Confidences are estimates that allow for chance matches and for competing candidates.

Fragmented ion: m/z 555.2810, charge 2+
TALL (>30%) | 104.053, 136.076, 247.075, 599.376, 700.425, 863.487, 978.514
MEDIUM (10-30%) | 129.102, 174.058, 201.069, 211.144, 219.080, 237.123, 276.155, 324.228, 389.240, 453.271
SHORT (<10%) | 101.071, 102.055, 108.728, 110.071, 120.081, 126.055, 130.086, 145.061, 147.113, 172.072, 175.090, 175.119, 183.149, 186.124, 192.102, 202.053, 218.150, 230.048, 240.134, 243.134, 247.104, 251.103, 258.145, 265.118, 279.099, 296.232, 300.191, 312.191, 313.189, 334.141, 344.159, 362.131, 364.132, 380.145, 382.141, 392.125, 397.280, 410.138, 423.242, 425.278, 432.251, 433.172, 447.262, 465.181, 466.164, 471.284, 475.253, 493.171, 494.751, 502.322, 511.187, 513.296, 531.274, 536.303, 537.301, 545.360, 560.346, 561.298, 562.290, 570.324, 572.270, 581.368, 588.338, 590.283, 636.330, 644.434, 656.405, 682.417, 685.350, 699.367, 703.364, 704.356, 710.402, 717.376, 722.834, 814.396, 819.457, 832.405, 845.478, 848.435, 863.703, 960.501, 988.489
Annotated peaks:
- y1+, 147.113
- y2+, 276.155
- y3+, 389.240
- y4+, 502.322
- y5+, 599.376
- y5++, 300.191
- y6+, 700.425
- y7+, 863.487
- y7++, 432.251
- y8+, 978.514
- b2+, 247.075
- b3+, 410.138
- b4+, 511.187
- y1-H2O+, 129.102
- y1-NH3+, 130.086
- y2-H2O+, 258.145
- y5-H2O+, 581.368
- y6-H2O+, 682.417
- y7-H2O+, 845.478
- y7-H2O++, 423.242
- y8-H2O+, 960.501
- b3-H2O+, 392.125
- b4-H2O+, 493.171
- a2+, 219.080
- a3+, 382.141
- PL-CO internal, 183.149
- PL internal, 211.144
- YT-CO internal, 237.123
- IE internal, 243.134
- DY-CO internal, 251.103
- YT internal, 265.118
- DY internal, 279.099
- TPL internal, 312.191
- PLI internal, 324.228
- DYT internal, 380.145
- TPLI internal, 425.278
- PLIE internal, 453.271
- YTPL internal, 475.253
- imm(E), 102.055
- imm(M), 104.053
- imm(Y), 136.076
Peptide candidates:
* MDYTPLIEK, high, 99%
Modifications: none; Molecular formula: C50H80N10O16S; Theoretical neutral mass: 1108.5474 Da; Precursor mass error: -0.0 ppm; Share of listed intensity explained: 80%; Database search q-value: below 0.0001; Measured neutral mass: 1108.547 Da

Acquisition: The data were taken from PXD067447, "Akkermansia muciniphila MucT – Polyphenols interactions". In terms of species, the sample is from Akkermansia muciniphila ATCC BAA-835. Recorded for this sample: strain: MucT (ATCC BAA-835); material: cells; medium: basal medium; treatment: vehicle control; time: 12 h. The proteins had been digested by trypsin. The measurements used Orbitrap Exploris 480 as the mass spectrometer and HCD for fragmentation.